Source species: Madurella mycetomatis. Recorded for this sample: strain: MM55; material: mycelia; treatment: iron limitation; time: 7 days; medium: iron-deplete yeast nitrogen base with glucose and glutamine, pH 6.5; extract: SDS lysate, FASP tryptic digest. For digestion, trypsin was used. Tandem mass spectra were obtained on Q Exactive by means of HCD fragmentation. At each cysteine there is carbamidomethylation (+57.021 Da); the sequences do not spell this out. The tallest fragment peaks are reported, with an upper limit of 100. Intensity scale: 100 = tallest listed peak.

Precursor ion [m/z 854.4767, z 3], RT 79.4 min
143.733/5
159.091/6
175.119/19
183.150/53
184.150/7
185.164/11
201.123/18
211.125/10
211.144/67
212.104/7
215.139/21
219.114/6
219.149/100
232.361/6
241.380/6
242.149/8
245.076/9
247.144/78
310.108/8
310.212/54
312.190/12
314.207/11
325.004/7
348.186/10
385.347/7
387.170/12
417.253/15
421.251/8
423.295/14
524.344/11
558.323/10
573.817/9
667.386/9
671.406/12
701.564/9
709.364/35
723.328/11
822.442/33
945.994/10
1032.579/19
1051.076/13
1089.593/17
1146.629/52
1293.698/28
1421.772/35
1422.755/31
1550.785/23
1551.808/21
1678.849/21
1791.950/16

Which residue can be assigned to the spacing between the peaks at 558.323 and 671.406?
The interval measures 113.083 and matches leucine or isoleucine (L/I), residue mass 113.084.

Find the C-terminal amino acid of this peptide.
R, arginine.

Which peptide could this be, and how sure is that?
FVLTPIVIQEGAFGGPIIYENKR (very high)

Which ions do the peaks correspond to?
175.119 y1, 417.253 y3, 709.364 y5, 822.442 y6, 1032.579 y8, 1089.593 y9, 1146.629 y10, 573.817 y10++, 1293.698 y11, 1421.772 y13, 1550.785 y14, 1678.849 y15, 1791.950 y16, 945.994 y17++, 1051.076 y19++, 247.144 b2, 558.323 b5, 671.406 b6, 219.149 a2, 183.150 internal PI-CO, 211.144 internal PI, 212.104 internal GGP, 215.139 internal LT, 219.114 internal AF, 242.149 internal IQ, 310.212 internal PIV, 312.190 internal LTP, 314.207 internal VLT, 423.295 internal PIVI

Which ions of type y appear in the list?
y1, y3, y5, y6, y8, y9, y10, y11, y13, y14, y15, y16, y17 and y19.

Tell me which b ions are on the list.
b2, b5 and b6.